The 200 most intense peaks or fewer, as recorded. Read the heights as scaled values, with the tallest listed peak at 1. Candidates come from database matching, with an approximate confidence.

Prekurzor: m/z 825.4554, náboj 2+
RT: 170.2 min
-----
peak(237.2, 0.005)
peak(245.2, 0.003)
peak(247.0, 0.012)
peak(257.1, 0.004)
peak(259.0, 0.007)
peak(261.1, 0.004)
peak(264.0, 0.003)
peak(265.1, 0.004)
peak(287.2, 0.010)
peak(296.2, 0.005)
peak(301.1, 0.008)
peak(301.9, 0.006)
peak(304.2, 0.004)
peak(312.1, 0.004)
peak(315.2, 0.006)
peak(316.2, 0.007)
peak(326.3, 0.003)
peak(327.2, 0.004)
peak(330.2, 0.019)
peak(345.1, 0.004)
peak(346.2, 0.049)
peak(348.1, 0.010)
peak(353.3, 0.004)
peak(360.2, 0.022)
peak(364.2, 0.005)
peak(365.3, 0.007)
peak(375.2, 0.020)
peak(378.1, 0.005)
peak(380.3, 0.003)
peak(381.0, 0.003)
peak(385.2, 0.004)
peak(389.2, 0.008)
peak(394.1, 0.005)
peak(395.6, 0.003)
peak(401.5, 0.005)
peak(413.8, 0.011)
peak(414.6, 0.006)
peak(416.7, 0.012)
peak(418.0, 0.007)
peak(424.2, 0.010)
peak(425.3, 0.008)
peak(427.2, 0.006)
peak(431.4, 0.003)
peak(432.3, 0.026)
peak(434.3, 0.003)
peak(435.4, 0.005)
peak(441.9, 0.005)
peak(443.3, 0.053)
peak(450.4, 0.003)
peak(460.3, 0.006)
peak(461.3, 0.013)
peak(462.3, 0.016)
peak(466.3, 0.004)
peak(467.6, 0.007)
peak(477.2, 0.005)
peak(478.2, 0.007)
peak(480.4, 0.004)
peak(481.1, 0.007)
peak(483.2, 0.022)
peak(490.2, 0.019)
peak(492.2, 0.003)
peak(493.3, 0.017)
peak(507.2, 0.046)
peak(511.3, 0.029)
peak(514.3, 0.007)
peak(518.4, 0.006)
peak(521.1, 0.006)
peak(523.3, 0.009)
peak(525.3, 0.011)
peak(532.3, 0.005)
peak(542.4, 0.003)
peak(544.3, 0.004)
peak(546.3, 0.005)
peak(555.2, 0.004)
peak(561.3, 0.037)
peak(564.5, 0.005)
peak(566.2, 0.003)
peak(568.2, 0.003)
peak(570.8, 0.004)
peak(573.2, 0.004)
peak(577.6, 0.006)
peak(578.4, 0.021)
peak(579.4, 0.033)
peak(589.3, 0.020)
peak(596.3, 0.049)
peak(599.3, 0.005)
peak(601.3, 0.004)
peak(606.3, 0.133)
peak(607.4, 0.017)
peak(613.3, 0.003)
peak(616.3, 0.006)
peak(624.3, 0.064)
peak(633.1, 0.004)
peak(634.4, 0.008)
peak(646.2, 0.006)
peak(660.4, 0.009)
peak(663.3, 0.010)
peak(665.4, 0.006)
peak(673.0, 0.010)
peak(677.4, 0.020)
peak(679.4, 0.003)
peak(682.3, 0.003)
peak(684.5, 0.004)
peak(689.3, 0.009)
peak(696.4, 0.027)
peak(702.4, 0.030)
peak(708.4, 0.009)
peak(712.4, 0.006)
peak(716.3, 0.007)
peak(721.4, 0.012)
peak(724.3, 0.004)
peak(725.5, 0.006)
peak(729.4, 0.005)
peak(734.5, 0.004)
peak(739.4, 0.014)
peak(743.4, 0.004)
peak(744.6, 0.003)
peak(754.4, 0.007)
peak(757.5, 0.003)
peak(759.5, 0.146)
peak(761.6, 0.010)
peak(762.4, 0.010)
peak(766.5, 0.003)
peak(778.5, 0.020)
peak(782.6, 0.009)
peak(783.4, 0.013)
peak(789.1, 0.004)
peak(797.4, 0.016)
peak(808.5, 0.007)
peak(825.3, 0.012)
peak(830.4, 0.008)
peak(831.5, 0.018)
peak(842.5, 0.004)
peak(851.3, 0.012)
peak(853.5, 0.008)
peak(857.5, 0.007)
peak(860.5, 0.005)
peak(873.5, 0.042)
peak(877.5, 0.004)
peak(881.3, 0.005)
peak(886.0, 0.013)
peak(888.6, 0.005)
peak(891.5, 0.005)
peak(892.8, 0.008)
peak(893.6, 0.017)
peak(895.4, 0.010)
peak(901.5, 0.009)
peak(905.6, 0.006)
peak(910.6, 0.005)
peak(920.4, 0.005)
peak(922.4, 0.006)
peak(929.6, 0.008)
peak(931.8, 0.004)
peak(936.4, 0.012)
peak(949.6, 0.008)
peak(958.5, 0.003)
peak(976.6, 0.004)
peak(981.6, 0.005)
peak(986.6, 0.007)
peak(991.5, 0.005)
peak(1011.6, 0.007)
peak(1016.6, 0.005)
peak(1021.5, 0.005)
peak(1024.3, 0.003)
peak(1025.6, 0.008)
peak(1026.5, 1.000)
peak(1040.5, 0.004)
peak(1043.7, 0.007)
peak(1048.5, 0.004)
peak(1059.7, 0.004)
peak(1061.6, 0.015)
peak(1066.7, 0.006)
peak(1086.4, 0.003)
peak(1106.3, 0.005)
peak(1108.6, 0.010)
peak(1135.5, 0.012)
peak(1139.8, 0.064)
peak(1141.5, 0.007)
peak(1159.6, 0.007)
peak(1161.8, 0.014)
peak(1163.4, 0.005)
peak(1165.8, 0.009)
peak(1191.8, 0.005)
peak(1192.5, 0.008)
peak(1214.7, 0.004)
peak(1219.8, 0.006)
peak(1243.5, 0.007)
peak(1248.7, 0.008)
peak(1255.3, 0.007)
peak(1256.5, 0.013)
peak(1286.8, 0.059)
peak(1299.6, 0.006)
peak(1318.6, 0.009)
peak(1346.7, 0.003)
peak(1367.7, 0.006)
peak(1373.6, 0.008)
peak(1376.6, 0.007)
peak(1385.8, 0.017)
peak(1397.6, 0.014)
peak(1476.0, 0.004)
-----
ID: YTVFLPVAGLVDAER
ID confidence: 99%
Mods: none | Chemical formula: C77H120N18O22 | Mass error: +8.4 ppm | Backbone bonds with an ion: 6 of 14 | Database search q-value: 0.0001 | Measured neutral mass: 1648.896 Da
Fragment matches: 346.2: b3-18; 483.2: a4; 511.3: b4; 561.3: y11-18^2; 589.3: y5; 596.3: a5; 606.3: b5-18; 607.4: b5-18+i; 624.3: b5; 702.4: y6; 759.5: y7; 873.5: b8-18; 1026.5: y10; 1139.8: y11; 1286.8: y12

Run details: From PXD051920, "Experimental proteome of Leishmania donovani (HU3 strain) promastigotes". Organism: Leishmania donovani. Mid-log promastigotes lysed in SDS/urea buffer; S-Trap trypsin digestion or short-run SDS-PAGE in-gel digestion with trypsin or chymotrypsin; C18 desalting; nanoLC (180 min gradient, C18) on LTQ-Orbitrap Velos Pro, top-20 DDA with dynamic exclusion. Recorded for this sample: strain: HU3; material: promastigote cells; time: mid-logarithmic growth phase; medium: RPMI with 10% fetal bovine serum and hemin. Digestion was done with trypsin. The measurements were made on LTQ Orbitrap Velos. Fragment masses are of low resolution, good to about 0.5 m/z.